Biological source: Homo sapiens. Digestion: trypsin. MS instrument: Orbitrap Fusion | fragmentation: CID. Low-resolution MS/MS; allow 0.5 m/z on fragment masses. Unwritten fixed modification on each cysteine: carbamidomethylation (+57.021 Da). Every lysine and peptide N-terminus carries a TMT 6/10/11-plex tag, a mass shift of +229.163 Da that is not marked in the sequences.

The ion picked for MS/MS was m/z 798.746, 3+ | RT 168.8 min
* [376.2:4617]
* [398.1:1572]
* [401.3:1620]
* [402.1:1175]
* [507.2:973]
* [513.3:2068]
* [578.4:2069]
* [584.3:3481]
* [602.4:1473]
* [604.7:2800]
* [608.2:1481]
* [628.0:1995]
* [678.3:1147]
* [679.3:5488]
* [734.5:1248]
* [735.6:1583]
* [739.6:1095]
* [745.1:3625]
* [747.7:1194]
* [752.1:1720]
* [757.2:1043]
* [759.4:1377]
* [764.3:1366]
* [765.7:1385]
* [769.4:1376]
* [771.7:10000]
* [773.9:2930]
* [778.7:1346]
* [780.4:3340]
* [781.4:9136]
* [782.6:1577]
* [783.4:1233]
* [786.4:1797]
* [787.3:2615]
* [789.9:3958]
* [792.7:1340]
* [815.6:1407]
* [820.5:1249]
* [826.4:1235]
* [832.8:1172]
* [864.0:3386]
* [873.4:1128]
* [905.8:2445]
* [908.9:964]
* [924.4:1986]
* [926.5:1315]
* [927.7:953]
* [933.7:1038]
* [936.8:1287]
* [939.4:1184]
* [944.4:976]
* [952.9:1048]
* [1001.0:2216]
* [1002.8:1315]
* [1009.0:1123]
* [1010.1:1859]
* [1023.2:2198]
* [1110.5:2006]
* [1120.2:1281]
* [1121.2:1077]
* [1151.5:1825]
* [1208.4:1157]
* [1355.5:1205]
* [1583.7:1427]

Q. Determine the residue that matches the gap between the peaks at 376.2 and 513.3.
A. Taking the difference yields 137.1, in agreement with histidine (H), residue mass 137.1.

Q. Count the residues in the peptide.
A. A total of 16 residues.

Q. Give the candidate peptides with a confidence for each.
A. CEFEEVQGFLDQVAHK (confidence 99%)

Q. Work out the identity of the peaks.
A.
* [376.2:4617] y1+
* [398.1:1572] unassigned
* [401.3:1620] unassigned
* [402.1:1175] unassigned
* [507.2:973] unassigned
* [513.3:2068] y2+
* [578.4:2069] unassigned
* [584.3:3481] y3+
* [602.4:1473] unassigned
* [604.7:2800] b8++
* [608.2:1481] unassigned
* [628.0:1995] unassigned
* [678.3:1147] b9++
* [679.3:5488] unassigned
* [734.5:1248] unassigned
* [735.6:1583] unassigned
* [739.6:1095] unassigned
* [745.1:3625] unassigned
* [747.7:1194] unassigned
* [752.1:1720] unassigned
* [757.2:1043] unassigned
* [759.4:1377] unassigned
* [764.3:1366] unassigned
* [765.7:1385] unassigned
* [769.4:1376] unassigned
* [771.7:10000] unassigned
* [773.9:2930] unassigned
* [778.7:1346] unassigned
* [780.4:3340] unassigned
* [781.4:9136] unassigned
* [782.6:1577] unassigned
* [783.4:1233] unassigned
* [786.4:1797] unassigned
* [787.3:2615] unassigned
* [789.9:3958] unassigned
* [792.7:1340] unassigned
* [815.6:1407] unassigned
* [820.5:1249] unassigned
* [826.4:1235] unassigned
* [832.8:1172] unassigned
* [864.0:3386] unassigned
* [873.4:1128] unassigned
* [905.8:2445] b13++
* [908.9:964] unassigned
* [924.4:1986] b5+
* [926.5:1315] y6+
* [927.7:953] y6+ isotope
* [933.7:1038] unassigned
* [936.8:1287] unassigned
* [939.4:1184] unassigned
* [944.4:976] unassigned
* [952.9:1048] unassigned
* [1001.0:2216] b15-H2O++
* [1002.8:1315] unassigned
* [1009.0:1123] unassigned
* [1010.1:1859] b15++
* [1023.2:2198] unassigned
* [1110.5:2006] unassigned
* [1120.2:1281] unassigned
* [1121.2:1077] unassigned
* [1151.5:1825] b7+
* [1208.4:1157] b8+
* [1355.5:1205] b9+
* [1583.7:1427] b11+